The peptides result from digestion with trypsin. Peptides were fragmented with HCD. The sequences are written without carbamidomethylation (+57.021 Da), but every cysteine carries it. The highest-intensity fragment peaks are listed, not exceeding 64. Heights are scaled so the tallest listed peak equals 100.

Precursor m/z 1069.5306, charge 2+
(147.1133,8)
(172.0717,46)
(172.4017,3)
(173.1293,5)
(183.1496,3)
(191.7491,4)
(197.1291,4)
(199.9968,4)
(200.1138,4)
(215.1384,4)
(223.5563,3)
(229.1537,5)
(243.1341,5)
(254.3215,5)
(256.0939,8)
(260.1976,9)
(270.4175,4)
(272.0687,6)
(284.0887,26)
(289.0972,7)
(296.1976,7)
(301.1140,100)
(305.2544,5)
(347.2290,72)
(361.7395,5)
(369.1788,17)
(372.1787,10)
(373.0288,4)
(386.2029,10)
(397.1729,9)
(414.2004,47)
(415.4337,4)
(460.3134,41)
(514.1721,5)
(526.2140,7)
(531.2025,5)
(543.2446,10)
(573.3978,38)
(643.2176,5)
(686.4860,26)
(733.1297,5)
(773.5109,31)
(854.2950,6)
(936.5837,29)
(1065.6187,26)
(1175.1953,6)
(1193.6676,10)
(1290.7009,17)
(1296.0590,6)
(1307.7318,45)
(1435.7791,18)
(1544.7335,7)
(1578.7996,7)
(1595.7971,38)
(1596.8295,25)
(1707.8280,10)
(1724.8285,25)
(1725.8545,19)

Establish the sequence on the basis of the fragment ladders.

The precursor ion (m/z 1069.5306, charge 2+) has a neutral mass of 2137.047 Da.

y-ion ladder, read starting at the C-terminus, from H2O plus a proton (19.018):
y1 147.1133: +128.0955 = K
y2 260.1976: +113.0843 = L/I
y3 347.2290: +87.0314 = S
y4 460.3134: +113.0844 = L/I
y5 573.3978: +113.0844 = L/I
y6 686.4860: +113.0882 = L/I
y7 773.5109: +87.0249 = S
y8 936.5837: +163.0728 = Y
y9 1065.6187: +129.0350 = E
y10 1193.6676: +128.0489 = Q
y12 1435.7791: +242.1115 = a gap that could be E + L/I, or N + Q
y13 1595.7971: +160.0180 = C(+57.02)
y14 1724.8285: +129.0314 = E
How far from the last y ion to MH+? 413.23 = an open gap

b ladder, starting at 1.007 for a proton, read from the N-terminus:
b ion 172.0717: +171.0644 = a gap that could be G + N
b ion 301.1140: +129.0423 = E
b ion 414.2004: +113.0864 = L/I
b ion 543.2446: +129.0442 = E

Reading, N- to C-terminus: {171.0644}ELEC{242.1115}QEYSLLLSLK (unresolved stretches are given as masses). Each L may be isoleucine.

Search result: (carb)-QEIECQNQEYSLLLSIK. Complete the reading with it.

Gap 171.0644 -> (carb)-Q (171.064)
Gap 242.1115 -> QN (242.102)
Peptide mass: 2137.036 Da (calculated).

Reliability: confident
Fragment assignments:
- 147.1133: y(1)
- 172.0717: b(1)
- 215.1384: internal EI-CO
- 243.1341: internal EI
- 260.1976: y(2)
- 284.0887: b(2)-NH3
- 289.0972: internal CQ
- 301.1140: b(2)
- 347.2290: y(3)
- 372.1787: internal EIE
- 386.2029: a(3)
- 397.1729: b(3)-NH3
- 414.2004: b(3)
- 460.3134: y(4)
- 526.2140: b(4)-NH3
- 531.2025: internal CQNQ
- 543.2446: b(4)
- 573.3978: y(5)
- 686.4860: y(6)
- 773.5109: y(7)
- 936.5837: y(8)
- 1065.6187: y(9)
- 1193.6676: y(10)
- 1290.7009: y(11)-NH3
- 1307.7318: y(11)
- 1435.7791: y(12)
- 1578.7996: y(13)-NH3
- 1595.7971: y(13)
- 1707.8280: y(14)-NH3
- 1724.8285: y(14)